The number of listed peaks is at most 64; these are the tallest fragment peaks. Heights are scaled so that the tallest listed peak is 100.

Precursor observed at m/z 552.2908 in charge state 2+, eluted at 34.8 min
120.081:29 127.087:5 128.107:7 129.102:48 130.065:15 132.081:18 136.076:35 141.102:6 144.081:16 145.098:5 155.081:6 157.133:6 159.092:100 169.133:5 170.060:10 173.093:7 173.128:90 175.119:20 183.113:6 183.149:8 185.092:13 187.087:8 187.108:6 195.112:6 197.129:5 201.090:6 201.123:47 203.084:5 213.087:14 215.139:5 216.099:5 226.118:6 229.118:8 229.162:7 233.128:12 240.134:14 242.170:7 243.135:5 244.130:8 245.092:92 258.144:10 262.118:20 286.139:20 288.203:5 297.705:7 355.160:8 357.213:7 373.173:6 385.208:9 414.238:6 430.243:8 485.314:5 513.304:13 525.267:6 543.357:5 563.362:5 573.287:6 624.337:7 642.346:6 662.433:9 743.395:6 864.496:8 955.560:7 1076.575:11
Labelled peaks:
y2: 262.12
b2: 201.12
b5: 573.29
b7: 743.40
b2-H2O: 183.11
a2: 173.13
int DGL: 286.14
int EKD-H2O: 355.16
int EKD: 373.17
int DGLV: 385.21
int KDGL: 414.24
imm W: 159.09
Best match: SIEKDGLVWG
Probability: 65%
Next best: something unlisted (prob. 35%)
Precursor neutral mass: 1102.567 Da

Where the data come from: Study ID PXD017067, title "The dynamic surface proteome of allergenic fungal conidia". Proteolytic enzyme: trypsin. These spectra were measured on Q Exactive.